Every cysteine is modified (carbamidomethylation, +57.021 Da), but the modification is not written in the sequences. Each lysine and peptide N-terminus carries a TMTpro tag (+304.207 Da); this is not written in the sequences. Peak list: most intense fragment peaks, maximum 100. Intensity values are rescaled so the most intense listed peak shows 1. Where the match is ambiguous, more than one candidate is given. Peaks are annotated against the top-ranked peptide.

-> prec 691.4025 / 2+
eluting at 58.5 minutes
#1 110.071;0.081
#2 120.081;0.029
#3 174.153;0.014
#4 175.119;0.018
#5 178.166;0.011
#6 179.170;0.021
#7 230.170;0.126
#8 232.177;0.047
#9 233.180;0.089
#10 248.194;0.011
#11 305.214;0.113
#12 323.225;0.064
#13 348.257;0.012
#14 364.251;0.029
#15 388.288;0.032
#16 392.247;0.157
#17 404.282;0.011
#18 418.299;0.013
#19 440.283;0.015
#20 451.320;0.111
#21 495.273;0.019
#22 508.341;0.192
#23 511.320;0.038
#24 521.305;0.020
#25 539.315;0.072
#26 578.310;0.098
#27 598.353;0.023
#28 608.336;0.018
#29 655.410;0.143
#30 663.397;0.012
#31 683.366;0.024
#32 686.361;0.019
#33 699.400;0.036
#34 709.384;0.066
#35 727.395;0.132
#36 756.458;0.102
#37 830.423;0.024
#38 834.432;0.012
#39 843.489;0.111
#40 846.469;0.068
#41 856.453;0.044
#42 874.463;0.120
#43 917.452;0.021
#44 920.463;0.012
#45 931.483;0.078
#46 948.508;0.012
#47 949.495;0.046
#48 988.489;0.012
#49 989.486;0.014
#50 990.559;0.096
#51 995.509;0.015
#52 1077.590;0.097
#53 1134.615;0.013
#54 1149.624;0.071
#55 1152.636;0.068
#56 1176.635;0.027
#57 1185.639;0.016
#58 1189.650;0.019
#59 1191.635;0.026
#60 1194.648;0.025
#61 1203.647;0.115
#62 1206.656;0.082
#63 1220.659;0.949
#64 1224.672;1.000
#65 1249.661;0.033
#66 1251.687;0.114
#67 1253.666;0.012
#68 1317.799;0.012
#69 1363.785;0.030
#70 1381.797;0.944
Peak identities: 451.32 = y1, 508.34 = y2, 655.41 = y3, 756.46 = y4, 843.49 = y5, 990.56 = y6, 392.25 = b1, 539.32 = b2, 727.40 = b4, 874.46 = b5, 931.48 = b6, 521.31 = b2-H2O, 608.34 = b3-H2O, 709.38 = b4-H2O, 856.45 = b5-H2O, 364.25 = a1, 511.32 = a2, 598.35 = a3, 699.40 = a4, 846.47 = a5, 1381.80 = parent, 120.08 = immonium F, 305.21 = whole tag
Candidates, best first:
1. SFSTFGK (confidence 99%)
Modified residues: only the fixed ones; Calculated mass: 1380.7898 Da; Error: +0.4 ppm; Matched intensity: 43%; Precursor neutral mass: 1380.790 Da

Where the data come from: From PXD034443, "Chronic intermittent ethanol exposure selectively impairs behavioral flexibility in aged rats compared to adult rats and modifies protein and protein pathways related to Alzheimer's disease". Source organism: Rattus norvegicus. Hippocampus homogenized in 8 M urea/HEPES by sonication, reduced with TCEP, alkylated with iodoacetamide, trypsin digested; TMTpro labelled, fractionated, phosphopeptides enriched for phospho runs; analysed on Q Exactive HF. Conditions of this sample: material: hippocampus; time: aged (70 weeks old at start); tmt mix: ethanol gavage and water gavage rats; fraction: 5. Proteolytic enzyme: trypsin. Instrument: Q Exactive HF.